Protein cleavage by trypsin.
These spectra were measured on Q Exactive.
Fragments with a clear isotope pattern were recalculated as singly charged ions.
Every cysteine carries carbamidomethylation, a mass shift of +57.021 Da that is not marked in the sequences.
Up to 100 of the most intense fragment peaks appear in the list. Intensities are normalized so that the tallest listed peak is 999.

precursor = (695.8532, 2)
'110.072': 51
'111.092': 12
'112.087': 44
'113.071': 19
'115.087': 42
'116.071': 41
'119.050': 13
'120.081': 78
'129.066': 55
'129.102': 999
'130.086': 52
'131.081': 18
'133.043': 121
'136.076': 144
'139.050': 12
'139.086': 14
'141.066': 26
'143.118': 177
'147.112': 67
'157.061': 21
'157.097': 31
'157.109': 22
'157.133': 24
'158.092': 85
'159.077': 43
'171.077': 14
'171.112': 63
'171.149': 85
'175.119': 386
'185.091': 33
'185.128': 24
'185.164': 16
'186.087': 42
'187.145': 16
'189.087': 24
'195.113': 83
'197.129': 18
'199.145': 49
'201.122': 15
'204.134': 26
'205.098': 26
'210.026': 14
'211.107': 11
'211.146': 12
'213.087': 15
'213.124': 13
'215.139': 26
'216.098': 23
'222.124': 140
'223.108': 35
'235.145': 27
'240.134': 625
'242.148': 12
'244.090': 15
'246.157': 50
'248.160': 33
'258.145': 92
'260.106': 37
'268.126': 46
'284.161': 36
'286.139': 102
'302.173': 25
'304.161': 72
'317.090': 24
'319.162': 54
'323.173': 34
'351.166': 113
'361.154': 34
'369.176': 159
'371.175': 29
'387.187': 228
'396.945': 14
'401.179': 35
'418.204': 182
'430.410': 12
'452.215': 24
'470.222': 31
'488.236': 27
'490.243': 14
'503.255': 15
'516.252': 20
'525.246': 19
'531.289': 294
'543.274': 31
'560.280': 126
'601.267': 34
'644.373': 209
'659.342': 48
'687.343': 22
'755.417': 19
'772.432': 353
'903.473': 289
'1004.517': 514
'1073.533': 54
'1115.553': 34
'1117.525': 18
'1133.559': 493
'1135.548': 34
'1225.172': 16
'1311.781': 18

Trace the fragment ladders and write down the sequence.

The precursor m/z of 695.8532 at charge 2+ translates to a neutral mass of 1389.692 Da.

We read the y series from the C-terminus, starting from water plus a proton (19.018):
y1 175.119: +156.101 = R
y2 304.161: +129.042 = E
y3 418.204: +114.043 = N
y4 531.289: +113.085 = L/I
y5 644.373: +113.084 = L/I
y6 772.432: +128.059 = Q
y7 903.473: +131.041 = M
y8 1004.517: +101.044 = T
y9 1133.559: +129.042 = E
From the last y ion to the whole peptide (MH+): 257.14 = maybe E + K, or R + T; order not shown

b ladder from the N-terminus, baseline proton = 1.007:
b2 258.145: +257.138 = maybe E + K, or R + T; order not shown
b3 387.187: +129.042 = E
b4 488.236: +101.049 = T

Combined: {257.138}ETMQLLNER. These steps give only the mass of each gap. L is written for L/I.

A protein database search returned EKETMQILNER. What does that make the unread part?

257.138: EK, 257.138 by calculation
Whole peptide: calculated 1389.692 Da, measured 1389.692.

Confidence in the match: almost certain, 99%
Annotation:
- 175.119: y1
- 304.161: y2
- 418.204: y3
- 531.289: y4
- 644.373: y5
- 772.432: y6
- 903.473: y7
- 1004.517: y8
- 1133.559: y9
- 258.145: b2
- 387.187: b3
- 488.236: b4
- 157.109: y1-H2O
- 158.092: y1-NH3
- 401.179: y3-NH3
- 1115.553: y9-H2O
- 240.134: b2-H2O
- 369.176: b3-H2O
- 470.222: b4-H2O
- 601.267: b5-H2O
- 687.343: p-NH3(2+)
- 216.098: int(NE-CO)
- 242.148: int(QI)
- 244.090: int(NE)
- 260.106: int(MQ)
- 361.154: int(TMQ)
- 112.087: immonium R-NH3